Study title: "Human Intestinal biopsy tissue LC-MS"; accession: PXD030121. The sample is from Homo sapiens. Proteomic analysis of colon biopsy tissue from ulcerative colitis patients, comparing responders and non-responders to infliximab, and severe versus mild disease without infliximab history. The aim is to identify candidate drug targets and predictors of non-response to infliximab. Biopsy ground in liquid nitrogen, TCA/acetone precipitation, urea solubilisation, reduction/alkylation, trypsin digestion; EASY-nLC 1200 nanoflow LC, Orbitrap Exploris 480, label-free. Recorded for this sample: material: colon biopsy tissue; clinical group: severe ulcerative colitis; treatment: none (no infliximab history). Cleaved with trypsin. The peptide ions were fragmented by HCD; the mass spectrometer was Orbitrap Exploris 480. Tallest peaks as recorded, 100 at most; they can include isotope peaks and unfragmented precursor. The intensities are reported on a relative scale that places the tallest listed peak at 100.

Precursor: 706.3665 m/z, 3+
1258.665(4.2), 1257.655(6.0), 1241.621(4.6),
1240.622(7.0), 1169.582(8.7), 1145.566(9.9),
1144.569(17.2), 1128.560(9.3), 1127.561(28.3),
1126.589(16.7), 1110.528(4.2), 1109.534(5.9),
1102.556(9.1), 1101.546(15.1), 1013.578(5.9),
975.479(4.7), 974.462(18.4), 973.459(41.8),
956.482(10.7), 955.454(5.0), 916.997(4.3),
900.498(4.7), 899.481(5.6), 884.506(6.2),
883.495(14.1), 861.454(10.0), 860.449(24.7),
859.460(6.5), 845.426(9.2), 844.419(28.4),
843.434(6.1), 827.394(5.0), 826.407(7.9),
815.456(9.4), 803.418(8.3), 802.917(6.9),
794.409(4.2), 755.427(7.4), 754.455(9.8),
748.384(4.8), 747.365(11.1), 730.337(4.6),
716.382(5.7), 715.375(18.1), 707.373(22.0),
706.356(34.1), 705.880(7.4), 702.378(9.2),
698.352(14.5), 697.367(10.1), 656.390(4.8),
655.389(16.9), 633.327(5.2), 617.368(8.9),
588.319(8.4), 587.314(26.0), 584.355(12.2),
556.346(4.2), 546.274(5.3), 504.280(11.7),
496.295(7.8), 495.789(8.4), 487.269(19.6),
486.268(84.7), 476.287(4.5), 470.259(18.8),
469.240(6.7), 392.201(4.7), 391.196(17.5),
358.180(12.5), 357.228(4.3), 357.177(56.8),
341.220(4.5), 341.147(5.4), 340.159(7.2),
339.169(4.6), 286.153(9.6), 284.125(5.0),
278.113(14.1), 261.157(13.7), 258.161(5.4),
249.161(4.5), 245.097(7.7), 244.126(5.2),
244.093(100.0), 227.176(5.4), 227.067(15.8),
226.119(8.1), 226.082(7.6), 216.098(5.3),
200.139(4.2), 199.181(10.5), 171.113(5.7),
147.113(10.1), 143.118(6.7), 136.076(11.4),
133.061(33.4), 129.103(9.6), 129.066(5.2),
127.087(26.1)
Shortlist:
1) DQLIYNLLK[Carbamyl]EEQTPQNK	0.90
Modifications: carbamylation on K9 | Chemical formula: C92H149N25O32 | Theoretical neutral mass: 2116.0800 Da | Intensity explained: 62% | Backbone bonds with an ion: 14 of 16 | Species: Homo sapiens | Neutral mass: 2116.078 Da
Fragment matches:
- 147.113: y_1+ +K
- 261.157: y_2+ +N
- 486.268: y_4+ +PQ
- 587.314: y_5+ +T
- 715.375: y_6+ +Q
- 844.419: y_7+ +E
- 973.459: y_8+ +E
- 1144.569: y_9+ +K[Carbamyl]
- 1257.655: y_10+ +L
- 244.093: b_2+ +DQ
- 357.177: b_3+ +L
- 470.259: b_4+ +I
- 633.327: b_5+ +Y
- 747.365: b_6+ +N
- 860.449: b_7+ +L
- 129.103: y_1-H2O+
- 244.126: y_2-NH3+
- 469.240: y_4-NH3+
- 697.367: y_6-H2O+
- 698.352: y_6-NH3+
- 826.407: y_7-H2O+
- 827.394: y_7-NH3+
- 955.454: y_8-H2O+
- 1240.622: y_10-NH3+
- 226.082: b_2-H2O+
- 227.067: b_2-NH3+
- 339.169: b_3-H2O+
- 730.337: b_6-NH3+
- 843.434: b_7-NH3+
- 216.098: a_2+
- 199.181: int. LI-CO
- 226.119: int. PQ
- 227.176: int. LI
- 278.113: int. YN
- 340.159: int. PQN
- 341.220: int. NLL
- 391.196: int. IYN
- 504.280: int. LIYN
- 136.076: imm Y
- 245.097: b_2+ M+1
- 358.180: b_3+ M+1
- 392.201: int. IYN M+1
- 487.269: y_4+ M+1
- 588.319: y_5+ M+1
- 716.382: y_6+ M+1
- 845.426: y_7+ M+1
- 861.454: b_7+ M+1
- 974.462: y_8+ M+1
- 1145.566: y_9+ M+1
- 1241.621: y_10-NH3+ M+1
- 1258.665: y_10+ M+1